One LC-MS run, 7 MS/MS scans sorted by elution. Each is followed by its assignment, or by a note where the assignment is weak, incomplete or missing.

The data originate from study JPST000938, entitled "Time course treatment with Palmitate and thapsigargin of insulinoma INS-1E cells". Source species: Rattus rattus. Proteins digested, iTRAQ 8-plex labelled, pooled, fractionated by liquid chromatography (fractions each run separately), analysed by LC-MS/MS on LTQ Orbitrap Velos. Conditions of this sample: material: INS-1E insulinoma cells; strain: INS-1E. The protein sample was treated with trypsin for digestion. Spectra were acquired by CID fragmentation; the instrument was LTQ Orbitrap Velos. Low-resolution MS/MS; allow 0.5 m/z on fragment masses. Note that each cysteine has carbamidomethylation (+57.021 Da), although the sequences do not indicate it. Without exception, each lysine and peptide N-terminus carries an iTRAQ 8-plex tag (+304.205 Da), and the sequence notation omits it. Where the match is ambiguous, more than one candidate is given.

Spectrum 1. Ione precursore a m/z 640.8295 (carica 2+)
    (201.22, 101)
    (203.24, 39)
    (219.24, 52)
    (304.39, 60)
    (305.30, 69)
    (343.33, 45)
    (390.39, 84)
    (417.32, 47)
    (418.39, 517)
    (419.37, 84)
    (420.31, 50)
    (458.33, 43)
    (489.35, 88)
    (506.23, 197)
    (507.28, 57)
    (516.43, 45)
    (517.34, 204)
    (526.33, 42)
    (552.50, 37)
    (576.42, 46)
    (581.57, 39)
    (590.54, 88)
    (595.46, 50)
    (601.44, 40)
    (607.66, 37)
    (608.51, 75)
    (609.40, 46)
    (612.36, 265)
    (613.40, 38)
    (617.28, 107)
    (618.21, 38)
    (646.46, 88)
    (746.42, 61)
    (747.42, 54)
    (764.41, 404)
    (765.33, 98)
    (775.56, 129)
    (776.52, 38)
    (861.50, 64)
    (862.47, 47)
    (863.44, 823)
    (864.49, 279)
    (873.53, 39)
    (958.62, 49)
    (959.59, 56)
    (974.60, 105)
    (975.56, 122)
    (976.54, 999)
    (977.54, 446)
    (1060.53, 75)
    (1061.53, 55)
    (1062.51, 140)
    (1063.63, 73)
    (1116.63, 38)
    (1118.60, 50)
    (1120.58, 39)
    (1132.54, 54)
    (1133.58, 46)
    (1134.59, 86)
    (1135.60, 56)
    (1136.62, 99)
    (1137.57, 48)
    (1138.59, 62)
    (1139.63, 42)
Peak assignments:
m/z 506.23: y4+
m/z 764.41: y6+
m/z 863.44: y7+
m/z 418.39: b1+
m/z 517.34: b2+
m/z 646.46: b3+
m/z 775.56: b4+
m/z 617.28: y5-H2O+
m/z 746.42: y6-H2O+
m/z 390.39: a1+
m/z 489.35: a2+
m/z 419.37: b1+ M+1
m/z 507.28: y4+ M+1
m/z 765.33: y6+ M+1
m/z 776.52: b4+ M+1
m/z 864.49: y7+ M+1
Match: LVEECNGR [0.55]
Measured neutral mass: 1279.644 Da

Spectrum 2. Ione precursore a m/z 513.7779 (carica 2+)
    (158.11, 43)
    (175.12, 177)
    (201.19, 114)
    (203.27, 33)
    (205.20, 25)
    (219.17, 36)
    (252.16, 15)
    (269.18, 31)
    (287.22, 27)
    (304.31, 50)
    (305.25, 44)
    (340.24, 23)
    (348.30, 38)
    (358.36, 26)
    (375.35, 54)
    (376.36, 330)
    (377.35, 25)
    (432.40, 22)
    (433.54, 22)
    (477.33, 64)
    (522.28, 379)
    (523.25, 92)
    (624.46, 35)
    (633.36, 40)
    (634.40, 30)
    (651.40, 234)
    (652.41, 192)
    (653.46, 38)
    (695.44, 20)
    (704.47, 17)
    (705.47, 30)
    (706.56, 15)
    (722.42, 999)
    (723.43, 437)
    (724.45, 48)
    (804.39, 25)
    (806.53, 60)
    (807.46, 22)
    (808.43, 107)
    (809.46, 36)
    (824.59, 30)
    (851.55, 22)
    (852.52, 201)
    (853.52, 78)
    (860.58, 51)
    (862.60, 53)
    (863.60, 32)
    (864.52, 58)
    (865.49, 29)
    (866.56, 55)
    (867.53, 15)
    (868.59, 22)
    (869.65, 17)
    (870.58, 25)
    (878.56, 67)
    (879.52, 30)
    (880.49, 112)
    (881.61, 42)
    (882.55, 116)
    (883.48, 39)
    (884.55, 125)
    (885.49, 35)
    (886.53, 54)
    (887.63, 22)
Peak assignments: nothing assigned
Match: unassigned
Measured neutral mass: 1025.541 Da

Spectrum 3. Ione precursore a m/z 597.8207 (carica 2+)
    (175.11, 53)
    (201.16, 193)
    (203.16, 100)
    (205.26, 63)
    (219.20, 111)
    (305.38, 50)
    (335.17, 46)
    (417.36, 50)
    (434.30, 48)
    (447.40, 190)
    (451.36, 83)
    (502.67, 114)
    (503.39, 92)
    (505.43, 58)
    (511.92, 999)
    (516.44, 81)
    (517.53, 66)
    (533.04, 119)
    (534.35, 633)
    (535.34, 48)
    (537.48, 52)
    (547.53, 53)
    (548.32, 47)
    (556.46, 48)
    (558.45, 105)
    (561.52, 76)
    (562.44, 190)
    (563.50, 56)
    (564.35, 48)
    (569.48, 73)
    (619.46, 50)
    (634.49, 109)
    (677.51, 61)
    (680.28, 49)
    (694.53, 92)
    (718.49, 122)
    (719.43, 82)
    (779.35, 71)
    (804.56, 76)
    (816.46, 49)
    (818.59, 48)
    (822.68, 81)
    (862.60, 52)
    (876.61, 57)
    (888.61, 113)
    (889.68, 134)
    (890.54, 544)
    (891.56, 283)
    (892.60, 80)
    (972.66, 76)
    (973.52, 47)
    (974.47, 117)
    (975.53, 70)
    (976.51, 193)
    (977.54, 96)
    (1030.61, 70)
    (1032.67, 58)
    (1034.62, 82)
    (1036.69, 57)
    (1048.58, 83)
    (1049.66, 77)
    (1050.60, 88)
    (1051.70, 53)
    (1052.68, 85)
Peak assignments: nothing assigned
Match: none found
Measured neutral mass: 1193.627 Da

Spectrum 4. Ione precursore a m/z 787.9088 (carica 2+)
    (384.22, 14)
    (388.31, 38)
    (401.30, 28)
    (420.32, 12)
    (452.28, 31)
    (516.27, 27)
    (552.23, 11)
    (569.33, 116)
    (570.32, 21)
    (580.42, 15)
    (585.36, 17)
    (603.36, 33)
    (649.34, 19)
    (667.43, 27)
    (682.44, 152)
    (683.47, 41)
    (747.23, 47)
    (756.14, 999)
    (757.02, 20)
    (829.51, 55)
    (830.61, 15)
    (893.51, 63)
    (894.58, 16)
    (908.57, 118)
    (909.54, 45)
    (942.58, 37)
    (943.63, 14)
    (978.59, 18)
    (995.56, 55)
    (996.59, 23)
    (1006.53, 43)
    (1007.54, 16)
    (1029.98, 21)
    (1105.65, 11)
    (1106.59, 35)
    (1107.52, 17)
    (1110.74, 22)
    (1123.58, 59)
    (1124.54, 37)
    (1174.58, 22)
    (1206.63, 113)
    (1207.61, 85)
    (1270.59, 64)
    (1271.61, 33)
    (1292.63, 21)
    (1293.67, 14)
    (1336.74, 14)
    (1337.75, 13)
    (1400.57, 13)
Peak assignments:
m/z 401.30: y3+
m/z 569.33: y5+
m/z 682.44: y6+
m/z 908.57: y8+
m/z 995.56: y9+
m/z 1123.58: y10+
m/z 452.28: b1+
m/z 667.43: b3+
m/z 893.51: b5+
m/z 1006.53: b6+
m/z 1174.58: b8+
m/z 1105.65: y10-H2O+
m/z 1106.59: y10-NH3+
m/z 649.34: b3-H2O+
m/z 570.32: y5+ M+1
m/z 683.47: y6+ M+1
m/z 894.58: b5+ M+1
m/z 909.54: y8+ M+1
m/z 996.59: y9+ M+1
m/z 1007.54: b6+ M+1
m/z 1107.52: y10-NH3+ M+1
m/z 1124.54: y10+ M+1
Match: M(ox)QSPELPAPER [0.99]
Modified residues: oxidation on M1
Molecular formula: C60[13C]7H111N18[15N]O22S
Theoretical neutral mass: 1573.8077 Da
Precursor mass error: -3.0 ppm
Intensity explained: 36%
Backbone bonds with an ion: 6 of 10
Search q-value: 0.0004
From protein: Scribble planar cell polarity protein (Scrib, A0ABK0LKA1)
Measured neutral mass: 1573.803 Da
Order not shown by the fragments: P4-E5, P7-A8, P9-R11

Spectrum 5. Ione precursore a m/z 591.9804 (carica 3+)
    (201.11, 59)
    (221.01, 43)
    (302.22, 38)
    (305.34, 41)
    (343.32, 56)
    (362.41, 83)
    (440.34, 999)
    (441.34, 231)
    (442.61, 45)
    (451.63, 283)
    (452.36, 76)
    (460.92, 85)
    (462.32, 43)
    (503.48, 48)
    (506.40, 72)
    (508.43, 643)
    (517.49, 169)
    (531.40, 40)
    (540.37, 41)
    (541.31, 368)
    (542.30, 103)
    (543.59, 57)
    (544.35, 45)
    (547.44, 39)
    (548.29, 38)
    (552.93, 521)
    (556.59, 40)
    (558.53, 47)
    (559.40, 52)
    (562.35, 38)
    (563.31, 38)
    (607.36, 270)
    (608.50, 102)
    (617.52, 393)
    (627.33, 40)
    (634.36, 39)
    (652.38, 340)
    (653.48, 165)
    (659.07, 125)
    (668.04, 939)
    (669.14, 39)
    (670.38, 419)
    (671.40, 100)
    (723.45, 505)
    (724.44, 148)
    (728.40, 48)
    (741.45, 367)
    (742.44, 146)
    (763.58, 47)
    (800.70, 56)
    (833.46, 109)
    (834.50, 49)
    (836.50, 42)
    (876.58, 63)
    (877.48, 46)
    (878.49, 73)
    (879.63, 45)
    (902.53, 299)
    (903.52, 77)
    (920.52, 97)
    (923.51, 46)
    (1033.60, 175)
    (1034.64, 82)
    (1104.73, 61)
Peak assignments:
m/z 343.32: y3+
m/z 440.34: y4+
m/z 541.31: y5+
m/z 670.38: y6+
m/z 741.45: y7+
m/z 506.40: b2+
m/z 607.36: b3+
m/z 833.46: b5+
m/z 920.52: b6+
m/z 460.92: b6++
m/z 1033.60: b7+
m/z 517.49: b7++
m/z 1104.73: b8+
m/z 552.93: b8++
m/z 617.52: b9++
m/z 668.04: b10++
m/z 652.38: y6-H2O+
m/z 362.41: y7-H2O++
m/z 836.50: y8-H2O+
m/z 923.51: y9-H2O+
m/z 462.32: y9-H2O++
m/z 902.53: b6-H2O+
m/z 508.43: b7-H2O++
m/z 659.07: b10-H2O++
m/z 441.34: y4+ M+1
m/z 542.30: y5+ M+1
m/z 608.50: b3+ M+1
m/z 653.48: y6-H2O+ M+1
m/z 671.40: y6+ M+1
m/z 742.44: y7+ M+1
m/z 834.50: b5+ M+1
m/z 1034.64: b7+ M+1
Match: SNTPESIAETPPAR [0.99]
Modified residues: only the fixed ones
Molecular formula: C68[13C]7H124N21[15N]O27
Theoretical neutral mass: 1772.9211 Da
Precursor mass error: -1.0 ppm
Intensity explained: 77%
Backbone bonds with an ion: 9 of 13
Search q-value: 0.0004
Measured neutral mass: 1772.919 Da
Order not shown by the fragments: S1-N2, P4-E5, P12-R14

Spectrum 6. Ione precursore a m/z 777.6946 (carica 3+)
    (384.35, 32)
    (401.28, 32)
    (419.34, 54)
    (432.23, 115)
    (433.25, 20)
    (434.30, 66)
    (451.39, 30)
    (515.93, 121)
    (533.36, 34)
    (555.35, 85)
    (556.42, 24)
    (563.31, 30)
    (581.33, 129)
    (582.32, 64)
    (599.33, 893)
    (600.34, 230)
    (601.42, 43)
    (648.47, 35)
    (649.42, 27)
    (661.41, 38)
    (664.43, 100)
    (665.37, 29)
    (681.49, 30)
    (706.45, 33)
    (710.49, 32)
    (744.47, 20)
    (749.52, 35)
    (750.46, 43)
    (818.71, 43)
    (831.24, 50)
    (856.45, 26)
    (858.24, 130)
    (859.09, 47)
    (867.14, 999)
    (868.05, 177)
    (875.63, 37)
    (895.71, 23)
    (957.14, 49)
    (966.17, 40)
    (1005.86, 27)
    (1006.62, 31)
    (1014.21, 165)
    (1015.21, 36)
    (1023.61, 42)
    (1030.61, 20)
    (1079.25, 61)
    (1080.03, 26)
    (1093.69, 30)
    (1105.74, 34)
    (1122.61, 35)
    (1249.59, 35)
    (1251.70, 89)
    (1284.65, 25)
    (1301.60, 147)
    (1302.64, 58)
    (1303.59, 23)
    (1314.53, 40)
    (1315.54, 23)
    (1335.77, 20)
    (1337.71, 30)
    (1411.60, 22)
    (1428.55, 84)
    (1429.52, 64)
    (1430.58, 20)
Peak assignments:
m/z 401.28: y3+
m/z 599.33: y5+
m/z 1030.61: y8+
m/z 515.93: y8++
m/z 419.34: b1+
m/z 563.31: b3+
m/z 710.49: b4+
m/z 1301.60: b10+
m/z 867.14: b13++
m/z 966.17: b15++
m/z 1014.21: b16++
m/z 581.33: y5-H2O+
m/z 750.46: b5-NH3+
m/z 858.24: b13-H2O++ or b13-NH3++
m/z 600.34: y5+ M+1
m/z 1302.64: b10+ M+1
Match: NGSFGGTFNDCRDPTPER [0.90]
Modified residues: only the fixed ones
Molecular formula: C90[13C]7H147N30[15N]O34S
Theoretical neutral mass: 2330.0653 Da
Precursor mass error: -1.4 ppm
Intensity explained: 60%
Backbone bonds with an ion: 7 of 17
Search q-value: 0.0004
From protein: A-kinase anchor protein 8 (Akap8, Q63014)
Measured neutral mass: 2330.062 Da
Order not shown by the fragments: G2-S3, G5-D10, C11-D13, P14-T15, E17-R18

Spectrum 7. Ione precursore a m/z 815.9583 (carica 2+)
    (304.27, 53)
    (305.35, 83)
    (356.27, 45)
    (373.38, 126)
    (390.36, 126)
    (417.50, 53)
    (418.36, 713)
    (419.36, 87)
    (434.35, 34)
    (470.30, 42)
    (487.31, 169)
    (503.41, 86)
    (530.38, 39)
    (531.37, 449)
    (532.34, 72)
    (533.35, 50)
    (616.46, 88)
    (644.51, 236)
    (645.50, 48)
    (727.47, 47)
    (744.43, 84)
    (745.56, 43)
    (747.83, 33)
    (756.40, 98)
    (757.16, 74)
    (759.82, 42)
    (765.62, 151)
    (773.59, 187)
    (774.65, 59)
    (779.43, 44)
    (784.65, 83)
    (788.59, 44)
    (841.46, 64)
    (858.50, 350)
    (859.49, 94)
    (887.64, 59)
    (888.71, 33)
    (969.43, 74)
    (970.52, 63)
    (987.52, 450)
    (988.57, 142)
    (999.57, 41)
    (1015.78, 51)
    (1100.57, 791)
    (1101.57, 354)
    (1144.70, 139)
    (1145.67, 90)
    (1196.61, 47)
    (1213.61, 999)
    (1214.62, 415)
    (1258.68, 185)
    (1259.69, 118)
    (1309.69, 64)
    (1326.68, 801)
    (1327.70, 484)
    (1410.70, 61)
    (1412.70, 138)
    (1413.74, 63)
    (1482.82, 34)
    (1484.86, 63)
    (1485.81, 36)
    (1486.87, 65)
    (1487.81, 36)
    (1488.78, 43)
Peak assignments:
m/z 373.38: y3+
m/z 487.31: y4+
m/z 744.43: y6+
m/z 858.50: y7+
m/z 987.52: y8+
m/z 1100.57: y9+
m/z 1213.61: y10+
m/z 418.36: b1+
m/z 531.37: b2+
m/z 644.51: b3+
m/z 773.59: b4+
m/z 887.64: b5+
m/z 1015.78: b6+
m/z 1144.70: b7+
m/z 1258.68: b8+
m/z 356.27: y3-NH3+
m/z 470.30: y4-NH3+
m/z 727.47: y6-NH3+
m/z 841.46: y7-NH3+
m/z 969.43: y8-H2O+
m/z 1196.61: y10-NH3+
m/z 390.36: a1+
m/z 503.41: a2+
m/z 616.46: a3+ or y5+
m/z 419.36: b1+ M+1
m/z 532.34: b2+ M+1
m/z 645.50: b3+ M+1
m/z 774.65: b4+ M+1
m/z 859.49: y7+ M+1
m/z 888.71: b5+ M+1
m/z 988.57: y8+ M+1
m/z 1101.57: y9+ M+1
m/z 1145.67: b7+ M+1
m/z 1214.62: y10+ M+1
m/z 1259.69: b8+ M+1
Match: LIIENQENPRT [0.99]
Modified residues: only the fixed ones
Molecular formula: C63[13C]7H119N20[15N]O23
Theoretical neutral mass: 1629.8993 Da
Precursor mass error: +1.7 ppm
Intensity explained: 71%
Backbone bonds with an ion: 8 of 10
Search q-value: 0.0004
From protein: LYR motif containing 4 (Lyrm4, D3ZYM7)
Measured neutral mass: 1629.902 Da
Order not shown by the fragments: P9-T11